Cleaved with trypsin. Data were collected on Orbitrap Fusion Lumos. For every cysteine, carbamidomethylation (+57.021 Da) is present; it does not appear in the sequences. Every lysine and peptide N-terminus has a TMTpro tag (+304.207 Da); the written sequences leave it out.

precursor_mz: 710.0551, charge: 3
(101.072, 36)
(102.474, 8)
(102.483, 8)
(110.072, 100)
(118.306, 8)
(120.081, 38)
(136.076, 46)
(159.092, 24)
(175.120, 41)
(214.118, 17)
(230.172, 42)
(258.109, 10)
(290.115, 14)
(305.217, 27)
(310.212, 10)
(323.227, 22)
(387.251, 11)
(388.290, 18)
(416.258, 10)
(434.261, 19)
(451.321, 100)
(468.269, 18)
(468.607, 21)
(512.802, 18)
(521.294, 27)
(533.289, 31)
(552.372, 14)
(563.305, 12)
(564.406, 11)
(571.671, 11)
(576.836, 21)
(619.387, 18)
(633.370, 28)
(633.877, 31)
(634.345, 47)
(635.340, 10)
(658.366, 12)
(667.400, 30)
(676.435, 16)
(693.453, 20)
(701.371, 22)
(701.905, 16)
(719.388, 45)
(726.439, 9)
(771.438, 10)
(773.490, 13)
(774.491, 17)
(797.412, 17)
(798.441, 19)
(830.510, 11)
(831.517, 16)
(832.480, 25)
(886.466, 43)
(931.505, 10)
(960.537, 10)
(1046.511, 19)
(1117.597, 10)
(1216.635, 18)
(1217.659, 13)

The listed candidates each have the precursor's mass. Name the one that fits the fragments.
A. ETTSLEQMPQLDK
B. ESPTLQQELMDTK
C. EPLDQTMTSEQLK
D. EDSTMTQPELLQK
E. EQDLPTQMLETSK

Chosen: B (ESPTLQQELMDTK). b and y ions matched in the spectrum: 3 for A, 9 for B, 3 for C, 2 for D and 2 for E.

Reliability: almost certain
Annotated peaks: 101.072 (Q immonium), 305.217 (cleaved tag), 434.261 (b1), 451.321 (y1), 521.294 (b2), 552.372 (y2), 667.400 (y3), 719.388 (b4), 798.441 (y4), 832.480 (b5), 960.537 (b6)